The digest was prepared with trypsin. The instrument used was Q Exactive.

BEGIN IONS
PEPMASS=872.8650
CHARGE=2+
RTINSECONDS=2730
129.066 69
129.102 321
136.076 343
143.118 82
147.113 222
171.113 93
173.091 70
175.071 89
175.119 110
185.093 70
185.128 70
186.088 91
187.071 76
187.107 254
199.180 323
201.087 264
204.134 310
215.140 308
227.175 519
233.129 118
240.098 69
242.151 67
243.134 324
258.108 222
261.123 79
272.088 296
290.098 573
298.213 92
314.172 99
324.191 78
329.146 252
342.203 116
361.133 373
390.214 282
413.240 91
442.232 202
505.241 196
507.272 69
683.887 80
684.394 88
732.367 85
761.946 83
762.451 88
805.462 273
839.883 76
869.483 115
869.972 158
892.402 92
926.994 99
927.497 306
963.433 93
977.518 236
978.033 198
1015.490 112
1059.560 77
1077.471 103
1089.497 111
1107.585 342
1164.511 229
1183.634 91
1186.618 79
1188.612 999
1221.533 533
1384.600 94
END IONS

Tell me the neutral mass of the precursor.
That works out to 1743.715 Da: (m/z − 1.00728) × 2.

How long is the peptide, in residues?
16 residues long.

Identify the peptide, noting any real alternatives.
SSDAYGSNAC[Carbamidomethyl]NLDWGK (confident, 99%)

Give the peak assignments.
y1+ 147.11 | y2+ 204.13 | y3+ 390.21 | y4+ 505.24 | y6+ 732.37 | y7+ 892.40 | y8+ 963.43 | y9+ 1077.47 | y10+ 1164.51 | y11+ 1221.53 | y12+ 1384.60 | b2+ 175.07 | b3+ 290.10 | b4+ 361.13 | y1-H2O+ 129.10 | y2-NH3+ 187.11 | b3-H2O+ 272.09 | immonium Y 136.08

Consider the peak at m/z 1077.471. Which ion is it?
m/z 1077.471 corresponds to y9+, i.e. the last 9 residues (NACNLDWGK), charge 1+.

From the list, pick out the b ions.
b2, b3 and b4.